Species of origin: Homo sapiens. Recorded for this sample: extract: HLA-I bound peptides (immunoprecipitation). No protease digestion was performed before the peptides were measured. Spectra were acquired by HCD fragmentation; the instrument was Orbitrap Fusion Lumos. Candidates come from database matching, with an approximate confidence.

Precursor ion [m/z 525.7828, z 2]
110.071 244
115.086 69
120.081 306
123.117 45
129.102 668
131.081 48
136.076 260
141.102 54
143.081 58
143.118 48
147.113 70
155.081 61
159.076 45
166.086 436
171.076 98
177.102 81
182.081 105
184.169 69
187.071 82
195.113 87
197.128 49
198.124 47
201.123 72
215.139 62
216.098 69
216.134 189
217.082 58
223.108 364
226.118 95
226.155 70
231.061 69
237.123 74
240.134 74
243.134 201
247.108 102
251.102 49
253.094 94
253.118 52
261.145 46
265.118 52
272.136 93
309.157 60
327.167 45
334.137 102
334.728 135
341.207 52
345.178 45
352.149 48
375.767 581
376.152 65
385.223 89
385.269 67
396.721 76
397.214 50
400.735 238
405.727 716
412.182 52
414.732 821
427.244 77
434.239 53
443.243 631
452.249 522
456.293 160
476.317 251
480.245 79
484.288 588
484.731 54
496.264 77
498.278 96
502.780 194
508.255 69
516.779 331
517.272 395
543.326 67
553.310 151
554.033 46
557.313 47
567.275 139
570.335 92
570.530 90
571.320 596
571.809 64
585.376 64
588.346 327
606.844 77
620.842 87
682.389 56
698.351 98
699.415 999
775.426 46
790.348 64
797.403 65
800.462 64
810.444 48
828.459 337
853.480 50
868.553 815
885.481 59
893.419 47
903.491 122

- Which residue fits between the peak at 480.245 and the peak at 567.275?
  With a residue mass of 87.032, serine (S) matches the gap of 87.030.

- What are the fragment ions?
  F immonium 120.081, int(EG-CO) 159.076, y1 166.086, int(EG) 187.071, int(SK-H2O) 198.124, int(SK) 216.134, y2 223.108, b2 272.136, int(SKE-H2O) 327.167, y3-H2O 334.137, b6-H2O++ 341.207, int(SKE) 345.178, y3 352.149, b3 385.223, b7-H2O++ 405.727, b7++ 414.732, b8-H2O++ 434.239, b8++ 443.243, a4 456.293, y4 480.245, b4 484.288, p-H2O++ 516.779, p-NH3++ 517.272, a5 543.326, b5-H2O 553.310, y5 567.275, b5 571.320, b6-NH3 682.389, b6 699.415, a7 800.462, b7-H2O 810.444, b7 828.459, b8 885.481

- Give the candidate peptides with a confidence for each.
  1. RDLVSKEGF: 0.99

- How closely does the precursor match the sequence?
  Since the calculated m/z is 525.7826, the error works out to +0.5 ppm.

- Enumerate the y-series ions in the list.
  y1, y2, y3, y4 and y5.